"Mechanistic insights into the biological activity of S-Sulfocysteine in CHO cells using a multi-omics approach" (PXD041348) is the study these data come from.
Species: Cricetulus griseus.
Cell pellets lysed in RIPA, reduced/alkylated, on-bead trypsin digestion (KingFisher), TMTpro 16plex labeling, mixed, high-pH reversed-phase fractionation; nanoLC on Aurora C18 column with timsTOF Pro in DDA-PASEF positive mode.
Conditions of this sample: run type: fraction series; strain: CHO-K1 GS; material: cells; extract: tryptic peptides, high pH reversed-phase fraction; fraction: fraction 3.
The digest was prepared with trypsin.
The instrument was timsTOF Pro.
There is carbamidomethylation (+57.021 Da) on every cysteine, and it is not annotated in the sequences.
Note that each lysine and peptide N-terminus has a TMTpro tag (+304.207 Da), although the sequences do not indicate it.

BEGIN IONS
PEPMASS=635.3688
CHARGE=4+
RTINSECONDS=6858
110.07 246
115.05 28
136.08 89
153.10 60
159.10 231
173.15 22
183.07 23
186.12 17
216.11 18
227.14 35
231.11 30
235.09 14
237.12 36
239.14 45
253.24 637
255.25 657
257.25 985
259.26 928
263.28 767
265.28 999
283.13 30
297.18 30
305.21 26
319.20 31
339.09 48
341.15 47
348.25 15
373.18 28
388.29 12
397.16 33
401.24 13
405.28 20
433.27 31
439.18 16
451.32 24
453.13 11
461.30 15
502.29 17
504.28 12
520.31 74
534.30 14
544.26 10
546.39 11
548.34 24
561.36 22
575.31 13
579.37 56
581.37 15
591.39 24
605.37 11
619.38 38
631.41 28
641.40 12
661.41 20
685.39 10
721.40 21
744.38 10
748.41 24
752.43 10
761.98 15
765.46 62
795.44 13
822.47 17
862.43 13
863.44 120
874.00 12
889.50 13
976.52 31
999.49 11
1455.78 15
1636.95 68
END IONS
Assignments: {"451.32": "y1 +K", "579.37": "y2 +Q", "765.46": "y3 +W", "433.27": "b1 +Q", "520.31": "b2 +S", "619.38": "b3 +V", "748.41": "b4 +E", "863.44": "b5 +D", "976.52": "b6 +I", "1636.95": "b9 +LKD", "502.29": "b2-H2O", "405.28": "a1", "591.39": "a3", "110.07": "imm. H", "305.21": "whole tag"}
Candidate: QSVEDILKDHWQK, 90%
PTMs: only the fixed ones
Chemical formula: C96[13C]21H187N23[15N]6O32
Error: +1.5 ppm
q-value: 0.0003